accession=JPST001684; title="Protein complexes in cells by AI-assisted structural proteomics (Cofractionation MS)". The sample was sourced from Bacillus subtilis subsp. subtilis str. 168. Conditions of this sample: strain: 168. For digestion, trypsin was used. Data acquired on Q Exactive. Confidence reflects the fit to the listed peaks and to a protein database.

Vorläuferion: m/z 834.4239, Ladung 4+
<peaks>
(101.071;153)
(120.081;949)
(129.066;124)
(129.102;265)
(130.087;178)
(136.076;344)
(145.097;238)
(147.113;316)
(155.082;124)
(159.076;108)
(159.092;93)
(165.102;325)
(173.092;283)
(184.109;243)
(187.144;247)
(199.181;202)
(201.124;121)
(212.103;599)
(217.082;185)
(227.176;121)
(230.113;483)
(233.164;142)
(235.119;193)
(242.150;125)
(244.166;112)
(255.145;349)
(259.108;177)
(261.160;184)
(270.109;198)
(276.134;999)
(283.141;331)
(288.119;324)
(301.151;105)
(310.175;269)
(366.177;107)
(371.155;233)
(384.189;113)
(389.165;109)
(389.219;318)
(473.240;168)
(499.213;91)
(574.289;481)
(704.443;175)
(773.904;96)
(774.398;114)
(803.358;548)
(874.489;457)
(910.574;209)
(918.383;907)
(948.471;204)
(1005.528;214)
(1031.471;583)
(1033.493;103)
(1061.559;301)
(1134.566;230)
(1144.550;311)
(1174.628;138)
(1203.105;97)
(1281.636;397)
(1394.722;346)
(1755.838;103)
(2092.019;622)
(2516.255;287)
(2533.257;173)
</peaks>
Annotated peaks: 147.113 y1 | 310.175 y2 | 473.240 y3 | 574.289 y4 | 803.358 y7 | 918.383 y8 | 1031.471 y9 | 1144.550 y10 | 2092.019 y18 | 1203.105 y21^2+ | 2533.257 y22 | 129.066 b2 | 230.113 b3 | 301.151 b4 | 129.102 y1-H2O | 130.087 y1-NH3 | 2516.255 y22-NH3 | 212.103 b3-H2O | 283.141 b4-H2O | 384.189 b5-H2O | 499.213 b6-H2O | 101.071 a2 | 145.097 internal-TA-CO | 155.082 internal-TA-H2O | 159.076 internal-GT | 173.092 internal-TA | 199.181 internal-LL-CO | 201.124 internal-SL | 217.082 internal-TD | 227.176 internal-LL | 235.119 internal-PH | 242.150 internal-IQ | 270.109 internal-ATD-H2O | 288.119 internal-ATD | 389.165 internal-TATD | 136.076 immonium Y
Putative peptide: AGTATDATIQSLLPHLEKDDILIDGGN[Deamidated]TYYK
How sure: 85%
Mods: deamidation on N27
Molecular formula: C147H232N36O52
Calculated mass: 3333.6616 Da
Mass error: +1.5 ppm
Protein match: 6-phosphogluconate dehydrogenase, NADP(+)-dependent, decarboxylating (gndA, P80859)
Protein's organism: Bacillus subtilis
Measured neutral mass: 3333.666 Da
Stretches of unproven order: A1-G2, T5-I9, S11-L13, P14-I21, G25-N27